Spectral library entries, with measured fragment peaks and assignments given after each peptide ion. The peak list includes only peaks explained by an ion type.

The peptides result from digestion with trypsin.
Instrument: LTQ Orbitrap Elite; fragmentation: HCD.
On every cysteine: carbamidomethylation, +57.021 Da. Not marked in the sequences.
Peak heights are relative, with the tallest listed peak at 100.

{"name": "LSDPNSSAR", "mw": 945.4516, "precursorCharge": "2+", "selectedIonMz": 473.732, "peakList": [[173.129, 17, "a2"], [175.119, 13, "y1"], [183.114, 4, "b2-H2O"], [201.124, 11, "b2"], [298.141, 12, "b3-H2O"], [307.649, 8, "y6-NH3++"], [316.161, 29, "y6++"], [333.188, 5, "y3"], [420.225, 8, "y4"], [534.263, 10, "y5"], [614.293, 4, "y6-NH3"], [631.316, 100, "y6"], [746.343, 27, "y7"], [815.371, 5, "y8-H2O"], [833.377, 31, "y8"]]}
Posterior probability: 99%

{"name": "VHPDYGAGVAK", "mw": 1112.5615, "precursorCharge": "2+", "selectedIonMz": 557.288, "peakList": [[129.102, 6, "y1-H2O"], [130.087, 3, "y1-NH3"], [136.077, 2, "immonium Y"], [147.113, 5, "y1"], [185.092, 3, "internal PD-CO"], [209.140, 21, "a2"], [213.088, 4, "internal PD"], [218.150, 5, "y2"], [235.118, 2, "internal HP"], [237.135, 75, "b2"], [374.243, 6, "y4"], [439.225, 7, "y9++"], [445.278, 2, "y5"], [498.750, 6, "y10-H2O++"], [502.298, 5, "y6"], [507.754, 10, "y10++"], [561.228, 6, "internal PDYGAG"], [665.363, 15, "y7"], [780.393, 4, "y8"], [859.434, 3, "y9-H2O"], [877.441, 100, "y9"]]}
Posterior probability: 99%

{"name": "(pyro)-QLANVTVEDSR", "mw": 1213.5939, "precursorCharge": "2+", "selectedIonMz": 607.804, "peakList": [[175.119, 26, "y1"], [262.152, 36, "y2"], [268.167, 8, "a3"], [296.160, 8, "b3"], [377.182, 11, "y3"], [382.211, 13, "a4"], [410.207, 16, "b4"], [506.219, 24, "y4"], [509.274, 22, "b5"], [605.294, 25, "y5"], [706.338, 100, "y6"], [805.406, 23, "y7"], [902.438, 8, "y8-NH3"]]}
Posterior probability: 99%

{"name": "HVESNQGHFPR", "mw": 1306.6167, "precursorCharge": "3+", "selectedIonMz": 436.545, "peakList": [[120.082, 17, "immonium F"], [175.120, 53, "y1"], [209.140, 100, "a2"], [237.135, 53, "b2"], [272.172, 68, "y2"], [278.654, 42, "y4++"], [348.166, 26, "b3-H2O"], [362.680, 40, "y6-NH3++"], [366.180, 19, "b3"], [419.242, 100, "y3"], [430.873, 74, "p-NH3+++"], [463.217, 20, "y8-NH3++"], [471.732, 27, "y8++"], [518.730, 22, "b9++"], [536.253, 41, "y9++"], [556.297, 39, "y4"], [567.254, 30, "b5"], [613.318, 90, "y5"], [752.341, 38, "b7"]]}
Posterior probability: 99%